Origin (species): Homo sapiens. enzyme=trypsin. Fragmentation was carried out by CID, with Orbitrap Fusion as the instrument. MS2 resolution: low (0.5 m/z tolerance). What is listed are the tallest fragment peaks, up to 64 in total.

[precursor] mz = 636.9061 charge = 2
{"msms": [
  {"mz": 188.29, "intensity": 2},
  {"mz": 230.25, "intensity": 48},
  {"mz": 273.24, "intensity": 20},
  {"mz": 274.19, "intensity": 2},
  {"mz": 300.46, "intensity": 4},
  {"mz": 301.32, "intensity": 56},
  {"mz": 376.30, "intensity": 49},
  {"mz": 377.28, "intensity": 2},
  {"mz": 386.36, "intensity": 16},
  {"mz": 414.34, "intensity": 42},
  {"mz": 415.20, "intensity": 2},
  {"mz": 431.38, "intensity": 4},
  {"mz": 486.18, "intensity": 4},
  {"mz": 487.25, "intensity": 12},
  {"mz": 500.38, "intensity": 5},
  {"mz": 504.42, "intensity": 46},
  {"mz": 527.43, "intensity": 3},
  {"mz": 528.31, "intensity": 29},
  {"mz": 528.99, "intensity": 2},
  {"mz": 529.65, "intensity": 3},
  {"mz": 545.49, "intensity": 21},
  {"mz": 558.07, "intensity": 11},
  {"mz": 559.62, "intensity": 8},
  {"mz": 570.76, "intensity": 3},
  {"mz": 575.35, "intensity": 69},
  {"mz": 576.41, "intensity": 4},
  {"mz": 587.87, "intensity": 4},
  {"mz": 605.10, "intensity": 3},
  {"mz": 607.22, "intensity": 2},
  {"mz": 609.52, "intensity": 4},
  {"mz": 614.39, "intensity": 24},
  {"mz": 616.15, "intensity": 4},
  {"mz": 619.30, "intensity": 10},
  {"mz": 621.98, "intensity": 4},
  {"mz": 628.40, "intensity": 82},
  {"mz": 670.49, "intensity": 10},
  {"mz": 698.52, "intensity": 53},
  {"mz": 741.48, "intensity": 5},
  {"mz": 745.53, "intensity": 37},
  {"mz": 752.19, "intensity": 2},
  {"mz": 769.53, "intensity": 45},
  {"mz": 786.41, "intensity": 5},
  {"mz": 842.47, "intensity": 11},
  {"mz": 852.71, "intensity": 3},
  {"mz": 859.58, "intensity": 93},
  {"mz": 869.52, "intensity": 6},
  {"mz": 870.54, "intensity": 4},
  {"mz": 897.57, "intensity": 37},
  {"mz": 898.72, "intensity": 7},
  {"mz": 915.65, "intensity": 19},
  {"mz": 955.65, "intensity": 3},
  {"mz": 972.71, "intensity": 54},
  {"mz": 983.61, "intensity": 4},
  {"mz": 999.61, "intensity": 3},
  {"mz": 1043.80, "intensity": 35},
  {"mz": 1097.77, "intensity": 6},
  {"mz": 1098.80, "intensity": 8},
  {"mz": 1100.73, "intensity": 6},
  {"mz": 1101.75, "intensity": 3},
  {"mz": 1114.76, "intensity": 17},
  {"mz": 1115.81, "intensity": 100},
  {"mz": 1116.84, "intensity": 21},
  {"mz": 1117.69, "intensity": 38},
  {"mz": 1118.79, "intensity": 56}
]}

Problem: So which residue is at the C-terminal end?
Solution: K (lysine).

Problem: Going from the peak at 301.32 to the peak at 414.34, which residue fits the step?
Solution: Peak-to-peak difference 113.02; matches leucine or isoleucine (L/I), residue mass 113.08.

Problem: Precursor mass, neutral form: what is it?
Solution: First m/z − 1.00728, then × 2: 1271.798 Da.

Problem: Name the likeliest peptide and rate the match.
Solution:
#1 [+229.1629]-AINK[+42.0106]AQK[+229.1629] - 99%

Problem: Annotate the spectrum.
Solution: 273.24 [a1] | 301.32 [b1] | 376.30 [y1] | 377.28 [y1 isotope] | 386.36 [a2] | 414.34 [b2] | 415.20 [b2 isotope] | 487.25 [y6++ or y2-NH3] | 500.38 [a3] | 504.42 [y2] | 528.31 [b3] | 575.35 [y3] | 576.41 [y3 isotope] | 670.49 [a4] | 698.52 [b4] | 745.53 [y4] | 769.53 [b5] | 842.47 [y5-NH3] | 859.58 [y5] | 897.57 [b6] | 898.72 [b6 isotope] | 955.65 [y6-NH3] | 972.71 [y6]

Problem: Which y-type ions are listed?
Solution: y1, y2, y3, y4, y5 and y6.